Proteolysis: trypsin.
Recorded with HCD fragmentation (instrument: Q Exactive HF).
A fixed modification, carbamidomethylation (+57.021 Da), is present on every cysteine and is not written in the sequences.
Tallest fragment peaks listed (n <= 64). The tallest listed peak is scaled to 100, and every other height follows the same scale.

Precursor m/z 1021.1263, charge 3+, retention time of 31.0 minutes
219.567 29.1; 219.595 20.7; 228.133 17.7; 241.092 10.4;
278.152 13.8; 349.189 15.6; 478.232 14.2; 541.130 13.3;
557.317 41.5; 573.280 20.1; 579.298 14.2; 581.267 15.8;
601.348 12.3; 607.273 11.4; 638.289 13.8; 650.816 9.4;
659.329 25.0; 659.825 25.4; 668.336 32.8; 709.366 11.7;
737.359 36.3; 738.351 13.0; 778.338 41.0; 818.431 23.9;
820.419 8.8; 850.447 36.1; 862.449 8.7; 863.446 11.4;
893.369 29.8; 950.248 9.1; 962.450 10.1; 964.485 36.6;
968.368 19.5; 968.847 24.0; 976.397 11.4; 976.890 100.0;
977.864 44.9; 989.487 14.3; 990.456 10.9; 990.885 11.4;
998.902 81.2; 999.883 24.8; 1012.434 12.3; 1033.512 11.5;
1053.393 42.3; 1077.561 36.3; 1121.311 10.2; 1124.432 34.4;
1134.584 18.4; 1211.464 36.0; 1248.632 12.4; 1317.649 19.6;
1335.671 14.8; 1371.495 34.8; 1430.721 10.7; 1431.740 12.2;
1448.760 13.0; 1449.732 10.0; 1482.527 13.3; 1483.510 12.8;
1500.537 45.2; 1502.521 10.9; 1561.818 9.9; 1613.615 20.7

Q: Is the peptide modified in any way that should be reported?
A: Negative.

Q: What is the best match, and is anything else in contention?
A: SEQVHGVINLGNSLIECSACDGNEEAMK [99%]

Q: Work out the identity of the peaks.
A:
ion	m/z
y2 +MK	278.152
y3 +A	349.189
y4 +E	478.232
y5 +E	607.273
y7 +GN	778.338
y8 +D	893.369
y9 +C	1053.393
y10 +A	1124.432
y11 +S	1211.464
y12 +C	1371.495
y13 +E	1500.537
y14 +I	1613.615
b5	581.267
b6 +G	638.289
b7 +V	737.359
b8 +I	850.447
b9 +N	964.485
b10 +L	1077.561
b11 +G	1134.584
b12 +N	1248.632
b13 +S	1335.671
b13++	668.336
b14 +L	1448.760
b15 +I	1561.818
y13-H2O	1482.527
y13-NH3	1483.510
b13-H2O	1317.649
b13-H2O++	659.329
b13-NH3++	659.825
b14-H2O	1430.721
b14-NH3	1431.740
a7	709.366
QV internal	228.133

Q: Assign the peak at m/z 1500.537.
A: The identity of the m/z 1500.537 peak is y13: the last 13 residues (ECSACDGNEEAMK), charge 1+.

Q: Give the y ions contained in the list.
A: y2, y3, y4, y5, y7, y8, y9, y10, y11, y12, y13 and y14.

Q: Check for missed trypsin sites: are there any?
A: Missed sites: 0.

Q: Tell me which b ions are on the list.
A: b5, b6, b7, b8, b9, b10, b11, b12, b13, b14 and b15.